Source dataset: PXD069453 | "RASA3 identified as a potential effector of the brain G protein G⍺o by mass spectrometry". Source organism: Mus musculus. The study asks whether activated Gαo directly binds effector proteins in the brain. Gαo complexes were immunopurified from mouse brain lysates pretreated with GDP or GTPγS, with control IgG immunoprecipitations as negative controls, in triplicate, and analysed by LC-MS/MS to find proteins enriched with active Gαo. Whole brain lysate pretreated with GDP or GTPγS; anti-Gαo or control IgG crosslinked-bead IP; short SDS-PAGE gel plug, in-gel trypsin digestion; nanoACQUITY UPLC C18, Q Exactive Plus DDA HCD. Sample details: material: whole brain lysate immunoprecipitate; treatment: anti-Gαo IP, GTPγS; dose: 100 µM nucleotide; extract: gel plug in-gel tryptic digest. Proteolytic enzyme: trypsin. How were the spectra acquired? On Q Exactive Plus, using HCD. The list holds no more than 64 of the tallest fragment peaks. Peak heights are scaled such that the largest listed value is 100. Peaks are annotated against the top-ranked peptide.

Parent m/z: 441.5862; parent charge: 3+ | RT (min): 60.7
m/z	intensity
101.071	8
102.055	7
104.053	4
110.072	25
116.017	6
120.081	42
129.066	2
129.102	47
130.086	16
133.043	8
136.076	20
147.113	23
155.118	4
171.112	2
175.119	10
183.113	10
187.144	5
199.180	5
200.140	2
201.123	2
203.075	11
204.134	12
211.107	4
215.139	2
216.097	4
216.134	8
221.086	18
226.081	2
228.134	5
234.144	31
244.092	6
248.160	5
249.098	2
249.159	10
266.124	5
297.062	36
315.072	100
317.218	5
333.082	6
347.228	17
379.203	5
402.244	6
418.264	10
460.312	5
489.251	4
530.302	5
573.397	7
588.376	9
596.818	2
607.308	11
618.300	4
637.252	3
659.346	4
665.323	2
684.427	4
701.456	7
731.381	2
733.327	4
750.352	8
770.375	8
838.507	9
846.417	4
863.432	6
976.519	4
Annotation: imm Q (101.071), imm E (102.055), imm H (110.072), y1-H2O (129.102), y1-NH3 (130.086), y1 (147.113), a2 (200.140), b2-NH3 (211.107), y2-H2O (216.134), b2 (228.134), y2 (234.144), y3 (347.228), y4 (460.312), y5 (573.397), y10-NH3++ (596.818), y6-NH3 (684.427), y6 (701.456), b6-NH3 (733.327), b6 (750.352), y7 (838.507), b7 (863.432), b8 (976.519)
Proposed sequence: LNEQHQLILSK
ID confidence: very high
Not ruled out: none in contention
Modified residues: none
Elemental formula: C58H99N17O18
Monoisotopic mass: 1321.7354 Da
Precursor mass error: +1.0 ppm
Share of listed intensity explained: 37%
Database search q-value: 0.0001
Protein match: Stromal membrane-associated protein 1 (Smap1, Q91VZ6)
Location: 13-23
Precursor neutral mass: 1321.737 Da
Residues whose order the peaks leave open: L1-N2, E3-Q4